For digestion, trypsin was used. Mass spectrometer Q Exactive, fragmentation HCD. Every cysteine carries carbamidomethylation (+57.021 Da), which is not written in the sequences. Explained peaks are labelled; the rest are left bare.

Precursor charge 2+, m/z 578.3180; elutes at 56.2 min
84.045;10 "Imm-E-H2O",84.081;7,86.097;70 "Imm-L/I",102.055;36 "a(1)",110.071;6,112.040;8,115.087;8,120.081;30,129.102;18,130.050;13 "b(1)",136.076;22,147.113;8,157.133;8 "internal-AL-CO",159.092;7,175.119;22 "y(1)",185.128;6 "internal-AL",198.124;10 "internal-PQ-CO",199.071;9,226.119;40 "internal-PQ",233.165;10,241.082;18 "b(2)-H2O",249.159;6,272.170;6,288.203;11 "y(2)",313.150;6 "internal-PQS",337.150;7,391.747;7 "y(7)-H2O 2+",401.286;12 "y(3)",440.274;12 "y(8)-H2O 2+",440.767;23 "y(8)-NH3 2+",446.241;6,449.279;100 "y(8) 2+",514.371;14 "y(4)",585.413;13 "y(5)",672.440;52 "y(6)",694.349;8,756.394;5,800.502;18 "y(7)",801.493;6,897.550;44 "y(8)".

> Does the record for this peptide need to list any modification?
Yes. On the peptide: acetylation on the N-terminus.

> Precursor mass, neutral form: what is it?
1154.621 Da; that is (m/z − 1.00728) times 2.

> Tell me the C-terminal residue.
R (arginine).

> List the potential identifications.
(ac)-SEPQSALLLR
How sure: 0.90